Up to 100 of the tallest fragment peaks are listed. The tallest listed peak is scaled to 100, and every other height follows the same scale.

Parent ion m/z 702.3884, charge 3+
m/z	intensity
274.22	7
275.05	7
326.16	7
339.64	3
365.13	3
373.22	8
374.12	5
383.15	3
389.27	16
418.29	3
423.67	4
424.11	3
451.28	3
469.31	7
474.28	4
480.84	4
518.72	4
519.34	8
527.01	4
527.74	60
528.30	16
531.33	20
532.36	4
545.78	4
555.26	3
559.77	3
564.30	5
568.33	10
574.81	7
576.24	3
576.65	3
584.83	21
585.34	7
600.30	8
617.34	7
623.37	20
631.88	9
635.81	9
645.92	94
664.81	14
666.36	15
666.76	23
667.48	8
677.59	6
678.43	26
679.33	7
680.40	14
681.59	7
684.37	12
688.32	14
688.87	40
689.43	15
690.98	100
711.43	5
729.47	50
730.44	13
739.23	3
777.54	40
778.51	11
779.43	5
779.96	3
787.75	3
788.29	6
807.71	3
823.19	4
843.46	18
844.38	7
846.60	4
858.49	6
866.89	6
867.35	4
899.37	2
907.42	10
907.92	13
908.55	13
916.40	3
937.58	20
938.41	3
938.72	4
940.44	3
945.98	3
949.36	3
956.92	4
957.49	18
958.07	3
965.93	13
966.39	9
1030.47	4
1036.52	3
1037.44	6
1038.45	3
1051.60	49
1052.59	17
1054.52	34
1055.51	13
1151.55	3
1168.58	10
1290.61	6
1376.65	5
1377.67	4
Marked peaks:
y2	274.22
y3	373.22
y4	474.28
y5	531.33
y7	729.47
y8	843.46
y9	957.49
y10	1054.52
y10++	527.74
y11	1168.58
y11++	584.83
y12++	664.81
b1	418.29
b3	678.43
b4	777.54
b4++	389.27
b5	937.58
b6	1051.60
b8++	631.88
b9	1376.65
b9++	688.87
b15++	965.93
y7-H2O	711.43
y10-H2O	1036.52
b14-H2O++	907.42
y5 13C	532.36
b3 13C	679.33
y7 13C	730.44
b4 13C	778.51
b5 13C	938.41
b6 13C	1052.59
y10 13C	1055.51
b9 13C	1377.67
Suggested sequence: (+304.21)-LIFVC(+57.02)NPNNPTGTVVR 99%
Mods: a TMTpro tag on the N-terminus and carbamidomethylation on C5; Chemical formula: C87[13C]7H154N24[15N]2O26S; Theoretical neutral mass: 2104.1424 Da; Mass error: +0.5 ppm; Share of listed intensity explained: 48%; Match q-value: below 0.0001

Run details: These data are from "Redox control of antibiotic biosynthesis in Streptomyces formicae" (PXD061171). The specimen is from Streptomyces formicae. Protease: trypsin. The spectra come from Orbitrap Eclipse, and fragmentation was by CID. Low-resolution MS/MS; allow 0.5 m/z on fragment masses.